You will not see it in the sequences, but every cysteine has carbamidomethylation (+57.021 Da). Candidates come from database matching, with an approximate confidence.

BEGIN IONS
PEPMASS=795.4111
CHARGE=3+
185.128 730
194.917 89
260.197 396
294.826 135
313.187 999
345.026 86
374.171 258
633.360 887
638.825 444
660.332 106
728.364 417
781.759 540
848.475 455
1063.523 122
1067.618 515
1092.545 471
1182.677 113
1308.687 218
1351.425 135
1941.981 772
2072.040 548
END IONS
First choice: ALQMGTSHHLAQNFSKPFEIK, highly likely, 90%
Precursor error: +0.3 ppm
Share of listed intensity explained: 48%
Backbone bonds with an ion: 5 of 20
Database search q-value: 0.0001
Identified fragments:
- 313.19: b3
- 633.36: y5
- 185.13: b2
- 2072.04: y18
- 260.20: y2
- 374.17: internal PFE
- 1308.69: y11

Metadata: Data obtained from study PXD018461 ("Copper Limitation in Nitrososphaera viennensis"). The sample is from Nitrososphaera viennensis EN76. Experimental condition: strain: EN76; material: cells; treatment: copper limitation (TETA chelator); time: 13 days; extract: TRIzol protein extract. Proteins were subjected to digestion with trypsin. The mass spectrometer was Q Exactive Plus. Peaks come from MaxQuant's processed lists, in which most multiply charged fragments are given as 1+.